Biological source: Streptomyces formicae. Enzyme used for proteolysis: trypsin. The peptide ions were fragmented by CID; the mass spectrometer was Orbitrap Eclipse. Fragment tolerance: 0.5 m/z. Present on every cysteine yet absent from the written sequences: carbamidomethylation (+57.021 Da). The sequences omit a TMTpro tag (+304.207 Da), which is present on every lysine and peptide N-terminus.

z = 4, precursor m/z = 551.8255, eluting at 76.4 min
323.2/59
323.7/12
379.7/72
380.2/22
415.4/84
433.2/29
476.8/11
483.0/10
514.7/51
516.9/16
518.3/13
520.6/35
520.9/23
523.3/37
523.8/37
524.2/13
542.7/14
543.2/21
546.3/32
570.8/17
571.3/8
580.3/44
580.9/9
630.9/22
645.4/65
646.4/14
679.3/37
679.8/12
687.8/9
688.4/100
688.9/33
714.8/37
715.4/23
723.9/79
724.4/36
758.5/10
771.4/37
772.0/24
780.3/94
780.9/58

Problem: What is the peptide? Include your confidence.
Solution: {"QIVLADTLDTEHIK": "99%"}

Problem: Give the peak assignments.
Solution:
* 433.2 = b1
* 483.0 = y10(3+)
* 518.3 = a2
* 520.9 = y11(3+)
* 523.3 = b7(2+)
* 546.3 = b2
* 580.3 = y7(2+) or b8(2+)
* 630.9 = y8(2+)
* 645.4 = b3
* 646.4 = b3+i
* 687.8 = b10(2+)
* 723.9 = y10(2+)
* 758.5 = b4
* 780.3 = y11(2+)

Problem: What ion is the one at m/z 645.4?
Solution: Identity of m/z 645.4: b3 - the first 3 residues (QIV), charge 1+.